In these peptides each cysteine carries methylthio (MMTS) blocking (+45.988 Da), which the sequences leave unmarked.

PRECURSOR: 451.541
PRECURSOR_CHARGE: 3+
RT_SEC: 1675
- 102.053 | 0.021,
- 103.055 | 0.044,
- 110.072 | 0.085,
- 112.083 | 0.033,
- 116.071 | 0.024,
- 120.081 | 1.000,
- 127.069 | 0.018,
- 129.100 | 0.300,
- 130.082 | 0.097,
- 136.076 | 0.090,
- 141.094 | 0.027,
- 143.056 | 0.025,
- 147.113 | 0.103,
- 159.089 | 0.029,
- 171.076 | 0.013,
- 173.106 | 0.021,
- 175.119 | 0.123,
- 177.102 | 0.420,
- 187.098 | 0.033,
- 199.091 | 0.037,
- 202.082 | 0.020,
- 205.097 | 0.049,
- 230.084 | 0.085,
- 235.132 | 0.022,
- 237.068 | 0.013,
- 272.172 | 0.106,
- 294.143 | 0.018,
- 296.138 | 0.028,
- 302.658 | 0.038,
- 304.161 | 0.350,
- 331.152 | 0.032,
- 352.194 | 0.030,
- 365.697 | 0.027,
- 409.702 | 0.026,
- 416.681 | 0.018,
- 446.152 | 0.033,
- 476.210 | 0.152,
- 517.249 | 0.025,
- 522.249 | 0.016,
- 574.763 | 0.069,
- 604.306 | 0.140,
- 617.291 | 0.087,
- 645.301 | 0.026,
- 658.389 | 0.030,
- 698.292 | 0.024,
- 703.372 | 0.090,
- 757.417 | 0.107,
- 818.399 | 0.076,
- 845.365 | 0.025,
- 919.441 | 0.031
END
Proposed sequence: GFDNTDVKGDER
How sure: confident, 99%
Close rivals: none
PTMs: none
Calculated mass: 1351.6004 Da
Explained intensity: 62%
Bonds covered: 9 of 11
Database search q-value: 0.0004
Taxon: Campylobacter jejuni
Labelled peaks: 120.081 -> imm(F); 175.119 -> y1; 177.102 -> a2; 205.097 -> b2; 294.143 -> y5-NH3^2+; 302.658 -> y5^2+; 304.161 -> y2; 352.194 -> y6^2+; 409.702 -> y7^2+; 446.152 -> DNTD internal; 476.210 -> y4; 517.249 -> y9^2+; 574.763 -> y10^2+; 604.306 -> y5; 703.372 -> y6; 818.399 -> y7; 919.441 -> y8

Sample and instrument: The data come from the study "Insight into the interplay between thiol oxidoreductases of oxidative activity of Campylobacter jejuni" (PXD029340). The analysed material came from Campylobacter jejuni subsp. jejuni 81116. Experimental condition: strain: 81116; genome: CP000814; material: cells; extract: periplasmic proteins (osmotic shock, TCA precipitation); medium: BHI with 5% fetal bovine serum; time: 16-18 h; setting: microaerobic, 37 °C. The proteins were cleaved with trypsin. Mass spectrometer used: Q Exactive.